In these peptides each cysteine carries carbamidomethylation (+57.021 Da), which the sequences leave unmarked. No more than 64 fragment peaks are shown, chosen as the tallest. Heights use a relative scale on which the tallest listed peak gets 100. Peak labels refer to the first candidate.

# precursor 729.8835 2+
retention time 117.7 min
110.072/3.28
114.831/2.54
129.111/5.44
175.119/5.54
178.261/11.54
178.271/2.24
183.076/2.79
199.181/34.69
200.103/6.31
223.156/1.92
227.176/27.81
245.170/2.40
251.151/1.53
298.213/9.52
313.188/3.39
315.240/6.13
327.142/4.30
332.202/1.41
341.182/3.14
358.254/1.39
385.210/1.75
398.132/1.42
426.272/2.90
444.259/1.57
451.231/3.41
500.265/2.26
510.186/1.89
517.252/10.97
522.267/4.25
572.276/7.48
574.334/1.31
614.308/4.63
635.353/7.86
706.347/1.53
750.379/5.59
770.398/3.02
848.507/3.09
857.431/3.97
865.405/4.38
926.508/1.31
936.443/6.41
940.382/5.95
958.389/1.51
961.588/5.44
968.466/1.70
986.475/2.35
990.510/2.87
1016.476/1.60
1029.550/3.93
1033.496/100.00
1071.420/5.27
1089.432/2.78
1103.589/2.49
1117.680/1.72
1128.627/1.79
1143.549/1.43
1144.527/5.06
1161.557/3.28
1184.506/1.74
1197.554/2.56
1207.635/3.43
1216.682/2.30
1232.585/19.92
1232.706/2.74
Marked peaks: 175.12 y1 +R | 451.23 y3 +FE | 522.27 y4 +A | 635.35 y5 +L | 750.38 y6 +D | 865.41 y7 +D | 936.44 y8 +A | 1033.50 y9 +P | 517.25 y9^2 | 1161.56 y10 +Q | 1232.59 y11 +A | 227.18 b2 +LI | 298.21 b3 +A | 426.27 b4 +Q | 1016.48 y9-NH3 | 1143.55 y10-H2O | 1144.53 y10-NH3 | 572.28 y10-H2O^2 | 199.18 a2 | 200.10 internal AQ | 313.19 internal IAQ
Candidates: {"LIAQPADDLAFER": "almost certain"}
Modified residues: none
Elemental formula: C65H103N17O21
Calculated monoisotopic mass: 1457.7514 Da
Bond coverage: 10 of 12
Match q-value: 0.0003
Protein match: DNA 3'-5' helicase (uvrD2, Q2K6E9)
Position in protein: 437-449
Species: Rhizobium etli
Neutral mass: 1457.752 Da
Order taken from the database: F11-E12

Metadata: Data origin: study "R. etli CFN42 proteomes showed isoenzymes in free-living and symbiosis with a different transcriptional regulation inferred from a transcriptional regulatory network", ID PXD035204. Source organism: Rhizobium etli CFN 42. Experimental condition: strain: CFN42; material: free-living cells; setting: free-living culture; time: 6 h growth; medium: minimal medium with ammonium chloride and succinate. The digest was prepared with trypsin. Peptides were fragmented with HCD and the spectra were recorded on LTQ.